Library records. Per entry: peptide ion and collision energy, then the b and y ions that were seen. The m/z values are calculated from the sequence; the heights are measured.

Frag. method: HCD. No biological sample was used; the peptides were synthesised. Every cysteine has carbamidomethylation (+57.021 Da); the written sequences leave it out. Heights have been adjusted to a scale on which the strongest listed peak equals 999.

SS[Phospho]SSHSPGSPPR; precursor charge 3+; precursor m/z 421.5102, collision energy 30
[
pico 175.119 intens. 120 (y1)
pico 185.116 intens. 160 (y3++)
pico 255.038 intens. 30 (b2)
pico 272.172 intens. 170 (y2)
pico 283.584 intens. 30 (b5++)
pico 305.669 intens. 460 (y6++)
pico 349.185 intens. 50 (y7++)
pico 369.224 intens. 529 (y3)
pico 417.714 intens. 70 (y8++)
pico 456.257 intens. 230 (y4)
pico 496.179 intens. 190 (b10++)
pico 504.746 intens. 70 (y10++)
pico 513.278 intens. 509 (y5)
pico 610.331 intens. 999 (y6)
pico 697.363 intens. 330 (y7)
]

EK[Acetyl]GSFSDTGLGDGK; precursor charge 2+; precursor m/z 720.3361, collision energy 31
[
pico 147.113 intens. 50 (y1)
pico 204.134 intens. 270 (y2)
pico 300.155 intens. 260 (b2)
pico 319.161 intens. 150 (y3)
pico 357.177 intens. 90 (b3)
pico 376.183 intens. 500 (y4)
pico 444.209 intens. 60 (b4)
pico 489.267 intens. 140 (y5)
pico 546.288 intens. 310 (y6)
pico 647.336 intens. 420 (y7)
pico 655.815 intens. 50 (y13++)
pico 762.363 intens. 290 (y8)
pico 793.336 intens. 40 (b7)
pico 849.395 intens. 709 (y9)
pico 996.463 intens. 400 (y10)
pico 1083.495 intens. 220 (y11)
pico 1140.517 intens. 999 (y12)
]

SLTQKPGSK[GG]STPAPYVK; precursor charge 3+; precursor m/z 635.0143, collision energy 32
[
pico 147.113 intens. 210 (y1)
pico 201.123 intens. 589 (b2)
pico 246.181 intens. 170 (y2)
pico 302.171 intens. 110 (b3)
pico 337.697 intens. 140 (y6++)
pico 388.221 intens. 20 (y7++)
pico 409.245 intens. 50 (y3)
pico 430.230 intens. 40 (b4)
pico 506.297 intens. 729 (y4)
pico 521.288 intens. 20 (b9++)
pico 552.806 intens. 40 (y9++)
pico 558.325 intens. 30 (b5)
pico 577.334 intens. 110 (y5)
pico 596.322 intens. 20 (y10++)
pico 673.359 intens. 719 (y12++)
pico 674.387 intens. 999 (y6)
pico 699.373 intens. 50 (b13++)
pico 712.399 intens. 20 (b7)
pico 737.407 intens. 559 (y13++)
pico 775.435 intens. 240 (y7)
pico 799.431 intens. 40 (b8)
pico 801.436 intens. 150 (y14++)
pico 851.960 intens. 919 (y15++)
pico 862.467 intens. 330 (y8)
pico 1041.569 intens. 20 (b9)
pico 1104.605 intens. 30 (y9)
pico 1229.648 intens. 20 (b11)
pico 1248.658 intens. 40 (y11)
pico 1345.711 intens. 509 (y12)
pico 1473.806 intens. 20 (y13)
]